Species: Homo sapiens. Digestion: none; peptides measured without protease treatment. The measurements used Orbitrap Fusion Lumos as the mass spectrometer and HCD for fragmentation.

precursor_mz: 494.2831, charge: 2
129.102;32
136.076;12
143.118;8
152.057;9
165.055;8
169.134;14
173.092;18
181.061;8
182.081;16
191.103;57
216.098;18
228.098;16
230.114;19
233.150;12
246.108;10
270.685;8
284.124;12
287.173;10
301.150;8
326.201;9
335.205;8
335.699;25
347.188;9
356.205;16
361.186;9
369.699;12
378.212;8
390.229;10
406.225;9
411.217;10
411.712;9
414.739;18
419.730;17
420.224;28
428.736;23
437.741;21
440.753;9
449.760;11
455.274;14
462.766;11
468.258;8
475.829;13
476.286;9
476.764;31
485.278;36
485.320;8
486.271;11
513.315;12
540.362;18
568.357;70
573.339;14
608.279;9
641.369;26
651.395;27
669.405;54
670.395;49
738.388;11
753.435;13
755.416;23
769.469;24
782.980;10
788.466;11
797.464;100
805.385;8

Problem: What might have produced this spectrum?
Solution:
#1 AQRVLTQTA [near certain]

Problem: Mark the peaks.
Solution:
191.103  y(2)
788.466  y(7)
356.205  b(3)
455.274  b(4)
568.357  b(5)
669.405  b(6)
335.205  b(6)^2
797.464  b(7)
449.760  b(8)^2
173.092  y(2)-H2O
301.150  y(3)-H2O
651.395  b(6)-H2O
326.201  b(6)-H2O^2
390.229  b(7)-H2O^2
440.753  b(8)-H2O^2
540.362  a(5)
769.469  a(7)
485.278  parent-H2O^2

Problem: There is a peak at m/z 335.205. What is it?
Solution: m/z: 335.205 | Ion: b(6)^2 | Description: the first 6 residues (AQRVLT), charge 2+

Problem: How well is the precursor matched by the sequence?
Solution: Using the theoretical m/z of 494.2827, one obtains an error of +0.8 ppm.

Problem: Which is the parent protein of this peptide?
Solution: Sterol regulatory element-binding protein 2 (SREBF2, Q12772), residues 208 to 216.